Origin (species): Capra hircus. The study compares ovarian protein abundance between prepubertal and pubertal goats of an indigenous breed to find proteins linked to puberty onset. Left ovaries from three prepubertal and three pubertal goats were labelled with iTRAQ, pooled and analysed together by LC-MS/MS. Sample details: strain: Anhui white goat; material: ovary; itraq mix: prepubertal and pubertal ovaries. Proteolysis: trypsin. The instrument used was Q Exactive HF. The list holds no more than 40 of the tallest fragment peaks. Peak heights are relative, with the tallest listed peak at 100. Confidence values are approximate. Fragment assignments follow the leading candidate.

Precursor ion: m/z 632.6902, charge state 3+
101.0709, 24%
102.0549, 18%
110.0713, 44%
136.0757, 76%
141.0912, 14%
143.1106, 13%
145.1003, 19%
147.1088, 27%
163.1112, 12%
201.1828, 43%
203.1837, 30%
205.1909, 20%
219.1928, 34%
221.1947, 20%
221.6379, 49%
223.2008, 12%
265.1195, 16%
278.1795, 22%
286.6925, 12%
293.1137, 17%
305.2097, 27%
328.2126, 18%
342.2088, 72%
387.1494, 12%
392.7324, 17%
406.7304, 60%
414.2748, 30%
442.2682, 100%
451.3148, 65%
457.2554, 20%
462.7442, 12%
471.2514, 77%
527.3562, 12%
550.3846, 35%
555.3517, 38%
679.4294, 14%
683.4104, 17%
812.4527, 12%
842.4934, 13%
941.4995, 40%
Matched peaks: y1 +K(+304.21) = 451.3148; y2 +V = 550.3846; y3 +E = 679.4294; y4 +Y = 842.4934; b1 +(+304.21)-H = 442.2682; b1²⁺ = 221.6379; b2 +L = 555.3517; b2²⁺ = 278.1795; b3 +Q = 683.4104; b3²⁺ = 342.2088; b4 +E = 812.4527; b4²⁺ = 406.7304; b5 +E = 941.4995; b5²⁺ = 471.2514; a1 = 414.2748; a2 = 527.3562; internal YE = 293.1137; internal QEE = 387.1494; imm Q = 101.0709; imm E = 102.0549; imm H = 110.0713; imm Y = 136.0757; tag ion = 305.2097
Peptide: (+304.21)-HLQEEIYEVK(+304.21)
Certainty: confident
Modified residues: an iTRAQ 8-plex tag on the N-terminus and an iTRAQ 8-plex tag on K10; Chemical formula: C72[13C]14H138N20[15N]2O25; Calculated mass: 1895.0614 Da; Precursor mass error: -6.6 ppm; Backbone bonds with an ion: 9 of 9; Species: Capra hircus; Neutral mass: 1895.049 Da